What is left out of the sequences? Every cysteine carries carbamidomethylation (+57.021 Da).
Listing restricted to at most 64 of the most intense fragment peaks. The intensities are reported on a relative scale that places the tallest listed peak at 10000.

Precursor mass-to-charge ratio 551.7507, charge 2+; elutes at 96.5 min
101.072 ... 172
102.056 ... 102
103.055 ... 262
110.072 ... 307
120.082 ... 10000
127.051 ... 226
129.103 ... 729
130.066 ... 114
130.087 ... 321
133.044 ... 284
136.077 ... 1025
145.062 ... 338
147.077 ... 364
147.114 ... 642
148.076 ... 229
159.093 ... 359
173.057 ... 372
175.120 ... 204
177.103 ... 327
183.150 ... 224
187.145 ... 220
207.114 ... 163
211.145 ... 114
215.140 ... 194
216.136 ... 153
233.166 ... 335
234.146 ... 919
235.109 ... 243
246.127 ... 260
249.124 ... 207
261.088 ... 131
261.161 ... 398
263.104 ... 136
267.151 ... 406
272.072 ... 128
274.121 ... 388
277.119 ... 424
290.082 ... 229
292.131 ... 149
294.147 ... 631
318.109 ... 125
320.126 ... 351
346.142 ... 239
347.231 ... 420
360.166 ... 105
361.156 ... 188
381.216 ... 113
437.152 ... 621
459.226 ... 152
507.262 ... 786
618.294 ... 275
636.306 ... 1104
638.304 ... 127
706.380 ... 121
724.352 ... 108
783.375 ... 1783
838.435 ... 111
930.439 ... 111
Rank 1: DGFFECLSK
How sure: confident
Theoretical neutral mass: 1101.4801 Da | Matched intensity: 73% | Bond coverage: 7 of 8 | Protein match: Cytochrome c oxidase assembly factor 6 (CAALFM_CR10280WA, A0A1D8PU62) | Protein positions: 28-36 | Protein's organism: Candida albicans
Identified fragments:
mz,ion
102.056,imm(E)
120.082,imm(F)
129.103,y1-18
130.087,y1-17
133.044,imm(C(cam))
145.062,a2
147.114,y1
173.057,b2
216.136,y2-18
234.146,y2
246.127,internal-CL-28
249.124,internal-FE-28
272.072,internal-EC-18
274.121,internal-CL
277.119,internal-FE
290.082,internal-EC
292.131,a3
320.126,b3
347.231,y3
361.156,internal-CLS
437.152,internal-FEC
507.262,y4
618.294,y5-18
636.306,y5
783.375,y6
930.439,y7

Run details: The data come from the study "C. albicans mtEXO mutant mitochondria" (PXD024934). The biological source of the sample is Candida albicans. The sample: material: isolated mitochondria; extract: FASP trypsin digest. Cleaved with trypsin. The peptide ions were fragmented by HCD; the mass spectrometer was LTQ Orbitrap Elite.